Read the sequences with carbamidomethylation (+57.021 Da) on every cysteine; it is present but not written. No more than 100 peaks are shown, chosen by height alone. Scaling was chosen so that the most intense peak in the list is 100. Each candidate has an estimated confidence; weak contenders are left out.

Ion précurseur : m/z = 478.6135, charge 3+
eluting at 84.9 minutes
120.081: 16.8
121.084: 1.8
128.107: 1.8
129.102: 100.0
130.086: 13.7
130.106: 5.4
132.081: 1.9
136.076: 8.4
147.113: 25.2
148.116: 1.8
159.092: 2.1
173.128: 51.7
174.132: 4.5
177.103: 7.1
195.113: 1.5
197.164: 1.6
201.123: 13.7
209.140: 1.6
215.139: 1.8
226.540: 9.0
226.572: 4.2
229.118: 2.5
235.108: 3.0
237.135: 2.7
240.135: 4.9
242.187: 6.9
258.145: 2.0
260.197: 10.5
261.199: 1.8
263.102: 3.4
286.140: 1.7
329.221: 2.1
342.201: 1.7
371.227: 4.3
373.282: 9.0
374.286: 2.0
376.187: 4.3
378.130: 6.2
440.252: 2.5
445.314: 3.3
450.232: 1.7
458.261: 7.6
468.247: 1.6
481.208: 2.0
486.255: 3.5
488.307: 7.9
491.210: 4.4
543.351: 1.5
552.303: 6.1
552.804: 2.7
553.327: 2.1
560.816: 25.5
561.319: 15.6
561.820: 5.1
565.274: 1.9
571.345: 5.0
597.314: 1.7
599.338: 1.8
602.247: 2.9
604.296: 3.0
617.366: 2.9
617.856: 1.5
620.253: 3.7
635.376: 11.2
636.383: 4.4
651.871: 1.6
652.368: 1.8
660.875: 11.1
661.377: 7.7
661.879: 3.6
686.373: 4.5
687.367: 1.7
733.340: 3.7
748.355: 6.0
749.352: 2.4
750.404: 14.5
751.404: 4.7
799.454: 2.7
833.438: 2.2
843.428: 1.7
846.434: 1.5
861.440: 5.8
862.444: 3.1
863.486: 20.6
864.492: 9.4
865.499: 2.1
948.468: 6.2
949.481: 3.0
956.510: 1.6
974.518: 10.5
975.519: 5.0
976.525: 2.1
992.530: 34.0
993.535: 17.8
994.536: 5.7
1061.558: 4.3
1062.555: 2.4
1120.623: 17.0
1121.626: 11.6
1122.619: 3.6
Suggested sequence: ISIKELDFDLLK, 99%
Mods: none
Calculated mass: 1432.8177 Da
Precursor error: +0.7 ppm
Intensity explained: 83%
Backbone bonds with an ion: 11 of 11
Ions assigned:
120.081 immonium F
121.084 immonium F iso1
129.102 y1-H2O
130.086 y1-NH3
130.106 y1-H2O iso1
147.113 y1
148.116 y1 iso1
173.128 a2
174.132 a2 iso1
201.123 b2
229.118 int. LD
235.108 int. DF-CO
240.135 int. KE-H2O
242.187 y2-H2O
258.145 int. KE
260.197 y2
261.199 y2 iso1
263.102 int. DF
329.221 int. SIK
342.201 int. DLL
371.227 int. IKE
373.282 y3
374.286 y3 iso1
376.187 int. LDF
378.130 int. DFD
458.261 int. SIKE
486.255 int. KELD
488.307 y4
491.210 int. LDFD
543.351 a5
552.303 y9-NH3(2+)
552.804 y9-NH3(2+) iso1
560.816 y9(2+)
561.319 y9(2+) iso1
561.820 y9(2+) iso2
571.345 b5
635.376 y5
636.383 y5 iso1
651.871 y11-H2O(2+)
652.368 y11-H2O(2+) iso1
660.875 y11(2+)
661.377 y11(2+) iso1
661.879 y11(2+) iso2
750.404 y6
751.404 y6 iso1
799.454 b7
863.486 y7
864.492 y7 iso1
865.499 y7 iso2
974.518 y8-H2O
975.519 y8-H2O iso1
976.525 y8-H2O iso2
992.530 y8
993.535 y8 iso1
994.536 y8 iso2
1061.558 b9
1062.555 b9 iso1
1120.623 y9
1121.626 y9 iso1
1122.619 y9 iso2

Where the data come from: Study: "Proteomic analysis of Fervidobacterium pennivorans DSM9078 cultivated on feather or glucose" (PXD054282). The sample originates from Fervidobacterium pennivorans DSM 9078. The sample: strain: DSM 9078; genome: CP003260. The protease here was trypsin. The instrument used was Orbitrap Exploris 480.